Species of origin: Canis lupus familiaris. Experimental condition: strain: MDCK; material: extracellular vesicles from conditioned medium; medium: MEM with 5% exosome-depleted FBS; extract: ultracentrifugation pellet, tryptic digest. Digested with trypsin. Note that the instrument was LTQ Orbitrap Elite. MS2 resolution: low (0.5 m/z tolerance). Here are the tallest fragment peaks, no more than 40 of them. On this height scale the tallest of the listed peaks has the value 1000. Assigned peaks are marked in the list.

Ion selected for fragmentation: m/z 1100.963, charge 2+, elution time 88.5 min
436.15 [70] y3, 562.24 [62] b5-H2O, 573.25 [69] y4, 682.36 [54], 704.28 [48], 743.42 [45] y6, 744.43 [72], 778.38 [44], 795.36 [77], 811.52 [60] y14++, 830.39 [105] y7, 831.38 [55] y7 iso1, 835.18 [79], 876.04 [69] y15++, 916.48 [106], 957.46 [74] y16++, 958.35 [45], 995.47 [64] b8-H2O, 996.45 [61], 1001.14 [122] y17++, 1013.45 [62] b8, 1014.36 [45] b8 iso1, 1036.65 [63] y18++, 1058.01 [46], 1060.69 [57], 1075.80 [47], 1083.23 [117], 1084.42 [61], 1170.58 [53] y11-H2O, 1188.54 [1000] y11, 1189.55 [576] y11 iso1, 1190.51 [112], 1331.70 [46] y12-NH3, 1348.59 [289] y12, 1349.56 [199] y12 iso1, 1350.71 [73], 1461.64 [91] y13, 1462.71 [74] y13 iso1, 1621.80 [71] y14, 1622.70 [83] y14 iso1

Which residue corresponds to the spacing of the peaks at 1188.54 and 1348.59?
The interval measures 160.05 and matches cysteine (C) with carbamidomethylation, residue mass 160.03.

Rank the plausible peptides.
- EASYEC[Carbamidomethyl]LC[Carbamidomethyl]PGGFSGLHC[Carbamidomethyl]EK | almost certain

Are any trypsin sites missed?
The peptide contains none.

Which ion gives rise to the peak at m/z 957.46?
The m/z 957.46 peak is y16++, meaning the last 16 residues (YECLCPGGFSGLHCEK), charge 2+.

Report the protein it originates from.
Agrin (AGRN, A0A8C0Q319), residues 1868 to 1886; the same sequence is also encoded elsewhere (other genes: 3).